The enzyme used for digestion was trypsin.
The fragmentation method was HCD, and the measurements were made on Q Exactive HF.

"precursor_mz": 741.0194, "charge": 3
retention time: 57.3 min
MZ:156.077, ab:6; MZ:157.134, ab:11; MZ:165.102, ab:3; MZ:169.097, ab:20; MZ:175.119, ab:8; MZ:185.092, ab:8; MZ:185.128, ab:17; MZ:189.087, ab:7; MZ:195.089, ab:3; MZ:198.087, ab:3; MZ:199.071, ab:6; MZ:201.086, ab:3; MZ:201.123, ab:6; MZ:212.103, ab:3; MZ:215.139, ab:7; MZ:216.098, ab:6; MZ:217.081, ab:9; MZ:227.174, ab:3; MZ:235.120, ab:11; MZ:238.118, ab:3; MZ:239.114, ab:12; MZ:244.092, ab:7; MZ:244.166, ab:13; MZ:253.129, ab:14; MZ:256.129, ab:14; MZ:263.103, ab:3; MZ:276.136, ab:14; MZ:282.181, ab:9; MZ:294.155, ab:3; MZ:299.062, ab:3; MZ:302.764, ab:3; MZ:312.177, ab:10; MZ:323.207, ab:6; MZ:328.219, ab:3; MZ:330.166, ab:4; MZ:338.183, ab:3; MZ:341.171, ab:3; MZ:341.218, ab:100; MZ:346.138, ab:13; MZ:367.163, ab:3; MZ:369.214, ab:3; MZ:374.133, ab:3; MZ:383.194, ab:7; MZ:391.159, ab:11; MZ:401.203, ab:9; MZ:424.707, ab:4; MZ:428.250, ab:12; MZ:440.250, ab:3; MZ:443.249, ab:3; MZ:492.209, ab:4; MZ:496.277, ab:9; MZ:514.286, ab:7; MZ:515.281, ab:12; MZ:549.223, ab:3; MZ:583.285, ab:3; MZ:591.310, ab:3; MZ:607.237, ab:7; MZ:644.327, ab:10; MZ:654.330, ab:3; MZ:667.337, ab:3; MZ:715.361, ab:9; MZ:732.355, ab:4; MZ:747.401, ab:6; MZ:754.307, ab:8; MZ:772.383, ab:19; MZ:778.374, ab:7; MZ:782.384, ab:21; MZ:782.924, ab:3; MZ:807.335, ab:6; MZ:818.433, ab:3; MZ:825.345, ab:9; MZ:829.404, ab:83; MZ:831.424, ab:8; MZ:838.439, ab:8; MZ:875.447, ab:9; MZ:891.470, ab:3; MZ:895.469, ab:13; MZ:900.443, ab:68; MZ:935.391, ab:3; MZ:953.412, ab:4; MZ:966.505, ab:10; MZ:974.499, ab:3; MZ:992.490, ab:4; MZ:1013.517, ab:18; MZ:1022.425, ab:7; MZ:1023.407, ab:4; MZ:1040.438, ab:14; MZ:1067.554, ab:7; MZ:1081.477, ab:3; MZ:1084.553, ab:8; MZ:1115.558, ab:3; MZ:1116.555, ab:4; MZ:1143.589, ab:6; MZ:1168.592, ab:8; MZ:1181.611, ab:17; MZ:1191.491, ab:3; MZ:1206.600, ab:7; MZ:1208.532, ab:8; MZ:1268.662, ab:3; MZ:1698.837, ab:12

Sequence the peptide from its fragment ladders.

Neutral mass 2220.036 Da (precursor m/z 741.0194, 3+).

With water plus a proton (19.018) as the starting point, the y ladder from the C-terminus reads:
y2 244.166: +225.148 = possibly K + P
y3 341.218: +97.052 = P
y4 428.250: +87.032 = S
y5 515.281: +87.031 = S
y6 644.327: +129.046 = E
y7 715.361: +71.034 = A
y8 772.383: +57.022 = G
y9 829.404: +57.021 = G
y10 900.443: +71.039 = A
y11 1013.517: +113.074 = L/I
y12 1084.553: +71.036 = A
y13 1181.611: +97.058 = P
y14 1268.662: +87.051 = S
From the last y ion up to MH+: 952.38 = residues not identified by this step

b series, N-terminal residue first, counted from a proton (1.007):
b2 217.081: +216.074 = possibly D + T, or E + S
b4 492.209: +275.128 = possibly F + Q, or K + M(+15.99)
b5 607.237: +115.028 = D
b6 754.307: +147.070 = F
b7 825.345: +71.038 = A
b8 953.412: +128.067 = Q
b9 1040.438: +87.026 = S
b11 1208.532: +168.094 = possibly A + P

From these steps alone: <216.074><275.128>DFAQSPALAGGAESSP<225.148>. Read L as L or I.

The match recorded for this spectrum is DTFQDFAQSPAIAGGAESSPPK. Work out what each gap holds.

The gap of 216.074 is DT, calculated 216.075.
The gap of 275.128 is FQ, calculated 275.127.
The gap of 225.148 is PK, calculated 225.148.
Its calculated mass is 2220.033 Da, and the precursor gives 2220.036.

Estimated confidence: 0.99
Fragment matches:
157.134 int AI-CO
169.097 int PA
185.092 int SP
185.128 int AI
189.087 a2
198.087 int QS-H2O
199.071 b2-H2O
201.086 int AE
216.098 int QS
217.081 b2
238.118 int SPA-H2O
244.092 int QD
244.166 y2
256.129 int SPA
263.103 int DF
276.136 int FQ
282.181 int PAI
323.207 y3-H2O
341.218 y3
346.138 b3-H2O
369.214 int SPAI
391.159 int FQD
428.250 y4
492.209 b4
515.281 y5
591.310 y13++
607.237 b5
644.327 y6
715.361 y7
754.307 b6
772.383 y8
807.335 b7-H2O
825.345 b7
829.404 y9
900.443 y10
935.391 b8-H2O
953.412 b8
1013.517 y11
1022.425 b9-H2O
1023.407 b9-NH3
1040.438 b9
1067.554 y12-NH3
1084.553 y12
1181.611 y13
1191.491 b11-NH3
1208.532 b11
1268.662 y14